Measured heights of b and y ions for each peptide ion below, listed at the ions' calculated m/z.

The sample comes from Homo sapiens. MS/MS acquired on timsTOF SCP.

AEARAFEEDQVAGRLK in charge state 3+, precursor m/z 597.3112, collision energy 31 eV
    544.357=100 (y5)
    473.319=87 (y4)
    388.190=84 (b7(2+))
    452.712=79 (b8(2+))
    443.759=70 (y8(2+))
    510.225=64 (b9(2+))
    623.789=58 (b11(2+))
    771.484=53 (y7)
    822.410=53 (b15(2+))
    1019.443=50 (b9)
    386.245=49 (y7(2+))
    646.331=48 (b6)
    272.682=47 (y5(2+))
    643.425=43 (y6)
    574.254=39 (b10(2+))
    904.416=38 (b8)
    499.262=37 (b5)
    775.373=36 (b7)
    1147.501=24 (b10)
    646.336=23 (y11(2+))
    886.510=18 (y8)
    1246.570=18 (b11)
    1015.553=17 (y9)

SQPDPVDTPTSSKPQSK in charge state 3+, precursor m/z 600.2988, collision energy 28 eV
    686.359=100 (y13(2+))
    530.785=41 (y10(2+))
    792.399=38 (y15(2+))
    480.261=35 (y9(2+))
    743.873=34 (y14(2+))
    637.833=31 (y12(2+))
    525.230=26 (b5)
    959.516=25 (y9)
    674.383=22 (y6)
    459.256=17 (y4)
    1175.590=14 (y11)
    1060.563=3 (y10)

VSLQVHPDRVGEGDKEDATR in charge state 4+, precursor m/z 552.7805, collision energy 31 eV
    772.869=100 (y14(2+))
    841.398=68 (y15(2+))
    347.204=63 (y3)
    666.829=61 (y12(2+))
    891.417=59 (y8)
    527.319=55 (b5)
    890.932=55 (y16(2+))
    724.342=52 (y13(2+))
    566.317=49 (b10(2+))
    462.231=48 (y4)
    591.273=43 (y5)
    954.962=38 (y17(2+))
    719.368=37 (y6)
    428.250=36 (b4)
    664.378=33 (b6)
    510.733=20 (y9(2+))
    761.430=17 (b7)

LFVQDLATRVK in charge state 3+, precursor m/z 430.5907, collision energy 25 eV
    515.306=100 (y9(2+))
    401.743=96 (y7(2+))
    465.772=71 (y8(2+))
    503.330=64 (y4)
    802.478=59 (y7)
    360.228=50 (b3)
    574.367=48 (y5)
    930.537=41 (y8)
    588.840=40 (y10(2+))
    687.451=40 (y6)
    402.282=39 (y3)
    603.314=17 (b5)

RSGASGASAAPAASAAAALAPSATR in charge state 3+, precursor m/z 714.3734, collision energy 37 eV
    492.746=100 (b12(2+))
    642.818=85 (b16(2+))
    528.265=75 (b13(2+))
    531.289=72 (y5)
    571.781=71 (b14(2+))
    678.337=70 (b17(2+))
    408.702=66 (b10(2+))
    713.855=65 (b18(2+))
    457.228=60 (b11(2+))
    816.396=59 (b10)
    607.300=56 (b15(2+))
    373.183=53 (b9(2+))
    276.167=50 (y2)
    602.326=49 (y6)
    857.484=48 (y9)
    459.231=47 (b5)
    1055.523=38 (b13)
    1213.592=37 (b15)
    715.410=36 (y7)
    786.447=35 (y8)
    587.290=31 (b7)
    516.253=27 (b6)
    1086.590=26 (y12)
    984.486=24 (b12)
    745.359=22 (b9)
    999.558=18 (y11)
    1325.717=17 (y15)
    928.521=5 (y10)

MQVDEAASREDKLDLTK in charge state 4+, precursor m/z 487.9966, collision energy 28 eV
    795.902=100 (y14(2+))
    260.106=94 (b2)
    248.160=81 (y2)
    638.349=79 (y11(2+))
    559.314=77 (y9(2+))
    359.175=73 (b3)
    589.356=73 (y5)
    361.245=71 (y3)
    559.251=69 (b10(2+))
    673.867=59 (y12(2+))
    476.271=51 (y4)
    832.477=48 (y7)
    738.389=34 (y13(2+))
    717.451=26 (y6)

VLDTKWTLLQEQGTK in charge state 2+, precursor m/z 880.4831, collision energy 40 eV
    328.187=100 (b3)
    248.160=99 (y2)
    429.234=94 (b4)
    433.241=90 (y4)
    690.342=83 (y6)
    557.329=79 (b5)
    562.283=74 (y5)
    957.540=65 (b8)
    743.409=64 (b6)
    1017.557=62 (y9)
    844.456=58 (b7)
    803.426=53 (y7)
    1203.637=43 (y10)
    916.510=22 (y8)

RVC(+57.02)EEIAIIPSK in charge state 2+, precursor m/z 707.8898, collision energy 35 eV
    331.198=100 (y3)
    1084.582=34 (b9)
    234.145=33 (y2)
    971.498=32 (b8)
    674.293=30 (b5)
    557.366=28 (y5)
    787.377=24 (b6)
    858.414=23 (b7)
    444.282=17 (y4)

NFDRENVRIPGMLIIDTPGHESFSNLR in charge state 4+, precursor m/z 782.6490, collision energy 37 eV
    489.278=100 (y4)
    771.896=97 (b13(2+))
    402.246=84 (y3)
    828.438=83 (b14(2+))
    636.346=80 (y5)
    622.805=77 (y11(2+))
    852.421=68 (y7)
    572.281=67 (y10(2+))
    1143.554=63 (y10)
    572.797=60 (b9(2+))
    884.980=57 (b15(2+))
    495.244=54 (y8(2+))
    649.834=54 (b11(2+))
    993.017=54 (b17(2+))
    942.493=47 (b16(2+))
    943.975=46 (y17(2+))
    723.378=34 (y6)
    533.247=32 (b4)
    989.480=32 (y8)
    849.944=32 (y15(2+))
    1046.501=28 (y9)
    662.289=13 (b5)

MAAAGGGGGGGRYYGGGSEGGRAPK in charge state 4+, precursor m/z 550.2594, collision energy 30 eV
    357.698=100 (y7(2+))
    274.122=72 (b3)
    714.389=64 (y7)
    870.414=64 (y19(2+))
    585.347=63 (y6)
    898.925=58 (y20(2+))
    784.882=49 (y16(2+))
    801.421=49 (y8)
    756.371=48 (y15(2+))
    927.435=43 (y21(2+))
    841.903=42 (y18(2+))
    532.241=37 (b13(2+))
    528.325=33 (y5)

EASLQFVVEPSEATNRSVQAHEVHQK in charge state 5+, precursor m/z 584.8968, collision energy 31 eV
    676.330=100 (b6)
    910.954=95 (y16(2+))
    529.262=77 (b5)
    412.230=74 (y3)
    640.341=57 (y5)
    775.398=20 (b7)